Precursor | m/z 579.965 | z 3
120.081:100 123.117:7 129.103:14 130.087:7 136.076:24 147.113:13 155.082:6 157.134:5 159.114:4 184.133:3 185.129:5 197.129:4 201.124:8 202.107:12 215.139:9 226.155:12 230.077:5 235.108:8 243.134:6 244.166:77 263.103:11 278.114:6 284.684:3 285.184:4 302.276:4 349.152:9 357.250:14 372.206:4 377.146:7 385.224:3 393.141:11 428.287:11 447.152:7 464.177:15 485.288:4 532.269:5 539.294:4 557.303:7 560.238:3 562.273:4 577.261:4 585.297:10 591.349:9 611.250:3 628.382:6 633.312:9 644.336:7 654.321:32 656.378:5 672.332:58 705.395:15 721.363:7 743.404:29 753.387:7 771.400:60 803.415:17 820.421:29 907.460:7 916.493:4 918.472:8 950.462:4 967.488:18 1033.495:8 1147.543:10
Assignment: DIREASVFDNYALPK (very strong)
Modified residues: none | Elemental formula: C78H120N20O25 | Monoisotopic mass: 1736.8733 Da | Bond coverage: 11 of 14 | Protein: 40S ribosomal protein S26 (Esi_0072_0068, D8LSF3) | Location: 52-66
Labelled peaks: 147.113 (y1+ +K), 244.166 (y2+ +P), 357.250 (y3+ +L), 428.287 (y4+ +A), 591.349 (y5+ +Y), 705.395 (y6+ +N), 820.421 (y7+ +D), 967.488 (y8+ +F), 385.224 (b3+ +DIR), 585.297 (b5+ +EA), 672.332 (b6+ +S), 771.400 (b7+ +V), 918.472 (b8+ +F), 1033.495 (b9+ +D), 1147.543 (b10+ +N), 129.103 (y1-H2O+), 130.087 (y1-NH3+), 226.155 (y2-H2O+), 950.462 (y8-NH3+), 803.415 (y14-NH3++), 654.321 (b6-H2O+), 753.387 (b7-H2O+), 201.124 (a2+), 557.303 (a5+), 644.336 (a6+), 743.404 (a7+), 157.134 (internal-AL-CO), 185.129 (internal-AL), 230.077 (internal-DN), 235.108 (internal-YA), 263.103 (internal-FD), 278.114 (internal-NY), 349.152 (internal-NYA), 377.146 (internal-FDN), 393.141 (internal-DNY), 464.177 (internal-DNYA), 120.081 (F immonium), 136.076 (Y immonium)

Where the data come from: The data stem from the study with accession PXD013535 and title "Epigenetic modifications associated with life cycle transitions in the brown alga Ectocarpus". Material from Ectocarpus siliculosus was analysed. Sample details: strain: Ec32; material: histones from isolated nuclei; extract: acid-extracted histones, SDS-PAGE gel band, protease digest. Digestion enzyme: trypsin. The instrument in this experiment was Q Exactive HF-X; ions were fragmented by HCD.